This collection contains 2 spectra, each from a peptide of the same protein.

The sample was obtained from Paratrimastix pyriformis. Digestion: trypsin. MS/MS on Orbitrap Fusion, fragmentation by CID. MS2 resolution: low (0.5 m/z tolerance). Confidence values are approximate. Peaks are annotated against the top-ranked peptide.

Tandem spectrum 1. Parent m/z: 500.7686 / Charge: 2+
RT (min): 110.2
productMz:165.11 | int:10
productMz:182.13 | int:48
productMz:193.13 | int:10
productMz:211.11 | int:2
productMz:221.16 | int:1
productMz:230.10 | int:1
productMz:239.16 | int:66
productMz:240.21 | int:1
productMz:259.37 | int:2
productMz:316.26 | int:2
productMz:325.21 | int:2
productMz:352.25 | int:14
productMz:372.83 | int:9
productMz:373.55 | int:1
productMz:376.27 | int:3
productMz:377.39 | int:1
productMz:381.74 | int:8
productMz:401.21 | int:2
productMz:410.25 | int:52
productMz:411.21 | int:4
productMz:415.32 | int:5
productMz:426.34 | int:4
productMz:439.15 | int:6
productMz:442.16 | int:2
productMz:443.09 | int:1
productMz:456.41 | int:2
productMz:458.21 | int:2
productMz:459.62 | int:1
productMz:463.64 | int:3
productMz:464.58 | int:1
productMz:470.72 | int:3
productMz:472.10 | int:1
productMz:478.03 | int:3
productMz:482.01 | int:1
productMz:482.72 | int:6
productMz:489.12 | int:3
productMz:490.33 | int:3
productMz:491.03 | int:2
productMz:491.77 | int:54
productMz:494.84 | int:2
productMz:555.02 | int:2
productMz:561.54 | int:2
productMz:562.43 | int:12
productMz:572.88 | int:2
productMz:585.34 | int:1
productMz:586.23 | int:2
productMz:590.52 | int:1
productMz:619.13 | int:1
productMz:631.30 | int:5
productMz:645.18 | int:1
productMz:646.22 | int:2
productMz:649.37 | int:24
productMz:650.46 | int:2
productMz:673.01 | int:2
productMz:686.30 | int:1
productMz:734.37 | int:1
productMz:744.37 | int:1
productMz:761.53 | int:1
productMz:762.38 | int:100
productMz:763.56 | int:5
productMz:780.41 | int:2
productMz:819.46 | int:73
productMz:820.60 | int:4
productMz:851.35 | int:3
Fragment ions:
- 762.38: b5
- 819.46: b6
- 239.16: y2
- 491.77: prec-18^2
- 182.13: y1
- 649.37: b4
- 352.25: y3
- 562.43: b3
- 165.11: y1-17
- 439.15: y4
- 631.30: b4-18
- 415.32: b2
- 763.56: b5 iso1
- 820.60: b6 iso1
- 650.46: b4 iso1
- 586.23: y5
Candidate peptides:
* [+229.1629]-GQFSLGY (99%)

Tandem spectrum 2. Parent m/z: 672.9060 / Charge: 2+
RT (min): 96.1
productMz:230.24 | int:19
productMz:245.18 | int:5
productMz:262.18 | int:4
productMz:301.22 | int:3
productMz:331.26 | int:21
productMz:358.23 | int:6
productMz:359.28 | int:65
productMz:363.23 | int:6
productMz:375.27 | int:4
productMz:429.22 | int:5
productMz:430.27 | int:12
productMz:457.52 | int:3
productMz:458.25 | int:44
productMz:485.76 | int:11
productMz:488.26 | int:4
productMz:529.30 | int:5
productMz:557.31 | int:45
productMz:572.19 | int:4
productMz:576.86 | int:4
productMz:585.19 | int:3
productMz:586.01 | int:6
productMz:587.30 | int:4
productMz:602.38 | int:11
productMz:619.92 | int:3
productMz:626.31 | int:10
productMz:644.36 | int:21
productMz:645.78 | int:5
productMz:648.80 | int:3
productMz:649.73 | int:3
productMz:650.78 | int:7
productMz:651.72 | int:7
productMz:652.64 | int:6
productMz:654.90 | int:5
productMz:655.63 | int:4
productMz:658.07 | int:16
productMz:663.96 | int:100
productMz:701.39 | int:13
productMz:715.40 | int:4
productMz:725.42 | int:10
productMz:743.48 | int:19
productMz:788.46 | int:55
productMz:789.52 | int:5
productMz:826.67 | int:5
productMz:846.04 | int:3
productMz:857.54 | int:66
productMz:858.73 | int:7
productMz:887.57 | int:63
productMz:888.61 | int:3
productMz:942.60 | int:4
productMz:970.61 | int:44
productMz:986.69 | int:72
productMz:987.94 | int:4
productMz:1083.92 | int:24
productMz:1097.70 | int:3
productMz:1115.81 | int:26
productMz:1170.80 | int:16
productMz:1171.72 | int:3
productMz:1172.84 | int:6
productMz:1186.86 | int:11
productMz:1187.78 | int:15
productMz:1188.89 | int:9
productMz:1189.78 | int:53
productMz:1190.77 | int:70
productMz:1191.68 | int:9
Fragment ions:
- 663.96: prec-18^2
- 986.69: y9
- 857.54: b6
- 359.28: b1
- 887.57: y8
- 788.46: y7
- 557.31: b3
- 970.61: b7
- 458.25: b2
- 331.26: a1
- 644.36: b4
- 743.48: b5
- 1170.80: b9
- 701.39: y6
- 430.27: a2
- 602.38: y5
- 725.42: b5-18
- 626.31: b4-18
- 858.73: b6 iso1
- 358.23: y3-17
- 245.18: y2-17
- 529.30: a3
- 789.52: y7 iso1
- 942.60: a7
- 375.27: y3
- 488.26: y4
- 262.18: y2
- 888.61: y8 iso1
- 1171.72: b9 iso1
Candidate peptides:
* [+229.1629]-EVVSVNIISR (99%)

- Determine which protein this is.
  Single-stranded TG1-3 DNA-binding protein (PAPYR_3937, A0ABQ8UKZ5).

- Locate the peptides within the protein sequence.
  EVVSVNIISR (28-37), GQFSLGY (38-44).

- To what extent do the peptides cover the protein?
  They account for 17 of the protein's 274 residues (6%).